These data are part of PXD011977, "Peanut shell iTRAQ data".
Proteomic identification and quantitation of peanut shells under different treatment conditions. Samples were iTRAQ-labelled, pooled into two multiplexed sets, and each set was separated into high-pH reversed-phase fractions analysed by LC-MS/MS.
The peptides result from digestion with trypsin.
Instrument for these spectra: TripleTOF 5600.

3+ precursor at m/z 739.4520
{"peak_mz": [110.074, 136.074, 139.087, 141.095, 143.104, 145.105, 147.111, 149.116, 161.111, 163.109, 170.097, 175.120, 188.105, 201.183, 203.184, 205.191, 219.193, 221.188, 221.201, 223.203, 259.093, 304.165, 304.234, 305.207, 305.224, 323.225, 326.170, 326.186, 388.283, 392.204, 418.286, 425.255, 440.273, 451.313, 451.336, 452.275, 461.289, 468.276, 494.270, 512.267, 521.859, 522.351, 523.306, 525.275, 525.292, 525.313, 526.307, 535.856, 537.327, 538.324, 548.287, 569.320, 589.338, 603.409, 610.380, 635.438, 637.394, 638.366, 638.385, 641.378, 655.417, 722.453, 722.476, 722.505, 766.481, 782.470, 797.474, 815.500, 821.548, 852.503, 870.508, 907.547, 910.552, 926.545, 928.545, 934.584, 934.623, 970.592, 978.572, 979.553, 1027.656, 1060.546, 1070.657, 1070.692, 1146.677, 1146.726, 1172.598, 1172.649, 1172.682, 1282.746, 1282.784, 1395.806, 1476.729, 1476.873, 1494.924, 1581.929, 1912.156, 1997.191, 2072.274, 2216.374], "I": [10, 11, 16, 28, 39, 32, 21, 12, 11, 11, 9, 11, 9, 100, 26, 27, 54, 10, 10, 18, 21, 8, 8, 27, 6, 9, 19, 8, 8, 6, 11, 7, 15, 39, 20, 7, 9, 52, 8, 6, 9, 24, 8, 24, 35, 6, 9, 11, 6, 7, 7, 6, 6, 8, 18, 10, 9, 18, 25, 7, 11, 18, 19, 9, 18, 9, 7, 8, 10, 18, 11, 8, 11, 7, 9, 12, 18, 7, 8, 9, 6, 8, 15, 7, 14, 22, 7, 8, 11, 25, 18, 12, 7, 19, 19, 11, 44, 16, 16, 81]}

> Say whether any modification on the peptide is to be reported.
Yes, it is modified: an iTRAQ 8-plex tag on the N-terminus, an iTRAQ 8-plex tag on K4 and an iTRAQ 8-plex tag on K12.

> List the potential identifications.
[iTRAQ8plex]-YGIK[iTRAQ8plex]PDLVSLAK[iTRAQ8plex], probability 0.99

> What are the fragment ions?
immonium Y = 136.07, int. PDL = 326.17, a1 = 440.27, y1 = 451.31, b1 = 468.28, y2 = 522.35, b2 = 525.29, int. GIK[iTRAQ8plex] = 603.41, a3 = 610.38, y3 = 635.44, b3 = 638.39, y4 = 722.48, b9-H2O++ = 782.47, y5 = 821.55, y6 = 934.62, b4 = 1070.69, y8 = 1146.73, b6 = 1282.75, b8 = 1494.92, b9 = 1581.93, precursor = 2216.37

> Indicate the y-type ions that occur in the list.
y1, y2, y3, y4, y5, y6 and y8.